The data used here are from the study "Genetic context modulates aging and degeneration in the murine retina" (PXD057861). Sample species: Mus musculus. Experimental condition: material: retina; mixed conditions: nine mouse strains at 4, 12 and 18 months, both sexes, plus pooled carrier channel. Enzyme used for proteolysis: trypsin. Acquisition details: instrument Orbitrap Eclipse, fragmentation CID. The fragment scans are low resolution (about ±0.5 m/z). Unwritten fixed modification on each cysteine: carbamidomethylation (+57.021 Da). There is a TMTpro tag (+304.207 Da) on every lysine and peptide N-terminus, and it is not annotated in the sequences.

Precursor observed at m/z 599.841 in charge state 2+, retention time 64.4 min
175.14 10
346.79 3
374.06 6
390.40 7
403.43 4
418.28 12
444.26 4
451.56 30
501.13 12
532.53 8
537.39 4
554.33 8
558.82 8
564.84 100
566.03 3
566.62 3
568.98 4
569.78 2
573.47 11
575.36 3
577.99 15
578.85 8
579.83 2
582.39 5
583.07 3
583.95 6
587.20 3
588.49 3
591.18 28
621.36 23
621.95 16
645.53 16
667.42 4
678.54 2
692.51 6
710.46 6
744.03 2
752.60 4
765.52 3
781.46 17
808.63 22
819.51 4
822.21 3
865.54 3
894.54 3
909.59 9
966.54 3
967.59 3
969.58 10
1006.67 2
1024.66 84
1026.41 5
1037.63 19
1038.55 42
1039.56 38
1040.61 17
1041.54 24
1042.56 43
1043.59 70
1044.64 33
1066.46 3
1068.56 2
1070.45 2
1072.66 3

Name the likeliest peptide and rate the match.
INLYTDR
ID confidence: almost certain

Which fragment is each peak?
175.14 y1
390.40 a1
418.28 b1
532.53 b2
537.39 y4-NH3
554.33 y4
591.18 precursor-H2O^2
645.53 b3
667.42 y5
781.46 y6
808.63 b4
909.59 b5
1006.67 b6-H2O
1024.66 b6

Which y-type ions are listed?
y1, y4, y5 and y6.

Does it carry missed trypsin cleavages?
No, none.